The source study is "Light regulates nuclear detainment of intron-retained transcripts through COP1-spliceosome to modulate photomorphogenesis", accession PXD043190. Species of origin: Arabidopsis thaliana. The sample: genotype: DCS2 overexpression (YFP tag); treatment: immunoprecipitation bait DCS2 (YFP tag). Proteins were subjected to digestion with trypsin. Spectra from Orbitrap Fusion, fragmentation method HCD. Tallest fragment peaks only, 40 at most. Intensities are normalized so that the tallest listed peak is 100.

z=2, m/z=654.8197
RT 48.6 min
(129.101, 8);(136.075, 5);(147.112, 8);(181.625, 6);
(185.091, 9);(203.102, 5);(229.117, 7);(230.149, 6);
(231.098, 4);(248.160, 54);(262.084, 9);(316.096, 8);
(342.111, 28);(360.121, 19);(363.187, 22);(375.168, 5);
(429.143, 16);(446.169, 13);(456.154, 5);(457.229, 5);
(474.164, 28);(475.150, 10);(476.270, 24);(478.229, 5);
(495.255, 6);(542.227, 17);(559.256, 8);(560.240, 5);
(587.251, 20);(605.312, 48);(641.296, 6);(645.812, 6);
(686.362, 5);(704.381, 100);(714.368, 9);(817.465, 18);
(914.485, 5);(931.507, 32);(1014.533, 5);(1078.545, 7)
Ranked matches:
- ETM[Oxidation]NIVELDTK (0.99)
PTMs: oxidation on M3; Precursor mass error: -2.3 ppm; Backbone bonds with an ion: 9 of 10; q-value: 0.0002; Order not shown by the fragments: E1-T2
Explained peaks:
(129.101, 8) y1-H2O;(136.075, 5) none;(147.112, 8) y1;(181.625, 6) none;
(185.091, 9) none;(203.102, 5) a2;(229.117, 7) internal VE;(230.149, 6) y2-H2O;
(231.098, 4) b2;(248.160, 54) y2;(262.084, 9) internal M[Oxidation]N;(316.096, 8) none;
(342.111, 28) none;(360.121, 19) b3-H2O;(363.187, 22) y3;(375.168, 5) internal M[Oxidation]NI;
(429.143, 16) none;(446.169, 13) none;(456.154, 5) none;(457.229, 5) internal VELD;
(474.164, 28) b4-H2O;(475.150, 10) b4-NH3;(476.270, 24) y4;(478.229, 5) none;
(495.255, 6) none;(542.227, 17) none;(559.256, 8) none;(560.240, 5) none;
(587.251, 20) b5-H2O;(605.312, 48) y5;(641.296, 6) none;(645.812, 6) precursor-H2O(2+);
(686.362, 5) none;(704.381, 100) y6;(714.368, 9) none;(817.465, 18) y7;
(914.485, 5) y8-NH3;(931.507, 32) y8;(1014.533, 5) none;(1078.545, 7) y9